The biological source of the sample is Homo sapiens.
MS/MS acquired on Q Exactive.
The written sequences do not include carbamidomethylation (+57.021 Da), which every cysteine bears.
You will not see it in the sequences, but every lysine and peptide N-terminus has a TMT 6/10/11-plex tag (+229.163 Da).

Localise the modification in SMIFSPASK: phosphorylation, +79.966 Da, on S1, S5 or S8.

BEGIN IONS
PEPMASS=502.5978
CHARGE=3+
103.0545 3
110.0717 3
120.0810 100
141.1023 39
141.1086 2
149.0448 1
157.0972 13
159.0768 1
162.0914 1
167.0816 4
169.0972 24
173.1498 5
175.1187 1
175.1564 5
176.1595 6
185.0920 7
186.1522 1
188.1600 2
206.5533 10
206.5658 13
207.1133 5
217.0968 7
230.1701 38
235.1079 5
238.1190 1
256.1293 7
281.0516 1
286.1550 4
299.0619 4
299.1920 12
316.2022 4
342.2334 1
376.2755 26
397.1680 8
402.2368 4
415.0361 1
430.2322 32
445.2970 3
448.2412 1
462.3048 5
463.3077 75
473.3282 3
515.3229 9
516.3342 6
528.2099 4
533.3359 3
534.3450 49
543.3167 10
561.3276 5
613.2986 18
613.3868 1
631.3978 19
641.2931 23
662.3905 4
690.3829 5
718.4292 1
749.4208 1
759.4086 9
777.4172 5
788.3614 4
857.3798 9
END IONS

Putting the modification on S1 matches b1 at 397.1680, b3 at 641.2931 and b4 at 788.3614; putting it on S5 does not. When tested against y2 at 463.3077, y3 at 534.3450 and b3 at 641.2931, the placement at S1 holds and the placement at S8 does not. The modification is located at S1, i.e. S(ph)MIFSPASK.

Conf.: 99%
Peaks accounted for:
- imm(F), 120.0810
- y2, 463.3077
- y3, 534.3450
- int. PA-CO, 141.1023
- cleaved tag, 230.1701
- b2-H3PO4, 430.2322
- y1, 376.2755
- int. PA, 169.0972
- b3, 641.2931
- y4, 631.3978
- a3, 613.2986
- int. SP-CO, 157.0972
- b3-H3PO4, 543.3167
- b5-H2O, 857.3798
- b1, 397.1680
- int. SP, 185.0920
- int. SPA, 256.1293
- int. FS-H2O, 217.0968
- y3-H2O, 516.3342
- int. FS, 235.1079
- b5-H3PO4, 777.4172
- b4-H3PO4, 690.3829
- int. FS-CO, 207.1133
- b4, 788.3614
- b2, 528.2099
- int. SP-H2O, 167.0816
- y4^2+, 316.2022
- y2-H2O, 445.2970
- y5, 718.4292
- int. AS, 159.0768
- int. SPA-H2O, 238.1190
- y4-H2O, 613.3868